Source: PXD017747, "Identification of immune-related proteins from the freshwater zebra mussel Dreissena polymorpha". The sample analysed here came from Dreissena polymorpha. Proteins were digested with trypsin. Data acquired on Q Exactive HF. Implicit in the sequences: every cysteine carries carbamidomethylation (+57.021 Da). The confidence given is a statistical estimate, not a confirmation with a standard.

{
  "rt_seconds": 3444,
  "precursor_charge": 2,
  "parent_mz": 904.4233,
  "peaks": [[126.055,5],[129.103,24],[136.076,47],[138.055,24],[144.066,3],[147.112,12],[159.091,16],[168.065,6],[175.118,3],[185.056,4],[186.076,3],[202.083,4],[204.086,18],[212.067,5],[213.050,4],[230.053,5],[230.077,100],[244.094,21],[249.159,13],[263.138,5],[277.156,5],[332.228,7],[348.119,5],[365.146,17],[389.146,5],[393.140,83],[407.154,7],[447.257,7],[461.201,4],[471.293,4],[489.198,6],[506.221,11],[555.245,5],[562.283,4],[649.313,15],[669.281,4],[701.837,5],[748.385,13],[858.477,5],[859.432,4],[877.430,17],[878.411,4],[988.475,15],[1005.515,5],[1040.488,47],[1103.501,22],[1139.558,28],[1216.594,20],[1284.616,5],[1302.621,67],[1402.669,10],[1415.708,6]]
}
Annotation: {"147.112": "y1 +K", "332.228": "y3 +GK", "447.257": "y4 +D", "562.283": "y5 +D", "649.313": "y6 +S", "748.385": "y7 +V", "877.430": "y8 +E", "1040.488": "y9 +Y", "1139.558": "y10 +V", "1302.621": "y11 +Y", "1415.708": "y12 +I", "230.077": "b2 +DN", "393.140": "b3 +Y", "506.221": "b4 +I", "669.281": "b5 +Y", "129.103": "y1-H2O", "1284.616": "y11-H2O", "212.067": "b2-H2O", "213.050": "b2-NH3", "489.198": "b4-NH3", "202.083": "a2", "365.146": "a3", "249.159": "internal-YI-CO", "263.138": "internal-YV", "277.156": "internal-YI", "555.245": "internal-YVYE", "136.076": "imm(Y)"}
First choice: DNYIYVYEVSDDGKK (0.99)
Formula: C81H118N18O29
Theoretical neutral mass: 1806.8312 Da
Error: +0.5 ppm
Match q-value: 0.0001
Protein match: Echinoderm microtubule-associated protein-like 2 (DPMN_101980, A0A9D4LKE9)
Position in protein: 656-670
Neutral mass: 1806.832 Da
Order taken from the database: D1-N2, G13-K14
Further peaks fit a co-eluting peptide: ENYWIDCGRPGAGWK, charge 2, m/z 904.91; its peaks: b2 244.094, b3 407.154, y9 988.475, y10 1103.501, y11 1216.594, y12 1402.669